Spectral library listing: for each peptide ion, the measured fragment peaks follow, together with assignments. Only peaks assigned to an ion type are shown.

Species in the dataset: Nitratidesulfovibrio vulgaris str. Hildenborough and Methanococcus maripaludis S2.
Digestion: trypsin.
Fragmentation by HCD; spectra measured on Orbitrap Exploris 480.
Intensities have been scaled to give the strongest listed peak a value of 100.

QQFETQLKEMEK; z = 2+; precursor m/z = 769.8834
101.07 <5> "a1"
102.06 <2> "imm. E"
120.08 <11> "imm. F"
129.10 <10> "y1-H2O"
130.09 <4> "y1-NH3"
147.11 <11> "y1"
212.10 <2> "int TQ-H2O"
230.11 <2> "int TQ"
239.11 <8> "b2-H2O"
240.10 <15> "b2-NH3"
257.12 <12> "b2"
258.15 <6> "y2-H2O"
261.09 <2> "int EM"
276.16 <7> "y2"
277.12 <7> "int FE"
360.16 <3> "int FET-H2O"
378.17 <2> "int FET"
386.18 <3> "b3-H2O"
387.17 <12> "b3-NH3"
404.19 <3> "b3"
407.20 <10> "y3"
471.29 <2> "int TQLK"
503.77 <5> "y8++"
515.23 <4> "b4-H2O"
516.21 <6> "b4-NH3"
518.23 <7> "y4-H2O"
536.24 <12> "y4"
557.78 <2> "b9-H2O++"
559.29 <2> "y9-H2O++"
568.29 <3> "y9++"
616.27 <2> "b5-H2O"
617.26 <5> "b5-NH3"
623.30 <2> "b10-H2O++"
641.82 <9> "y10++"
664.34 <14> "y5"
687.83 <3> "b11-H2O++"
705.85 <3> "y11++"
744.33 <5> "b6-H2O"
745.32 <3> "b6-NH3"
760.88 <81> "p-H2O++"
761.37 <100> "p-NH3++"
777.42 <12> "y6"
857.42 <5> "b7-H2O"
858.41 <5> "b7-NH3"
887.47 <2> "y7-H2O"
888.45 <4> "y7-NH3"
905.48 <8> "y7"
985.51 <3> "b8-H2O"
988.52 <2> "y8-H2O"
1003.53 <2> "b8"
1006.53 <22> "y8"
1114.55 <2> "b9-H2O"
1115.54 <6> "b9-NH3"
1117.56 <3> "y9-H2O"
1132.56 <1> "b9"
1135.57 <15> "y9"
1245.60 <2> "b10-H2O"
1246.58 <4> "b10-NH3"
1264.62 <2> "y10-H2O"
1282.64 <31> "y10"
1375.62 <3> "b11-NH3"
Chance of being right: 0.99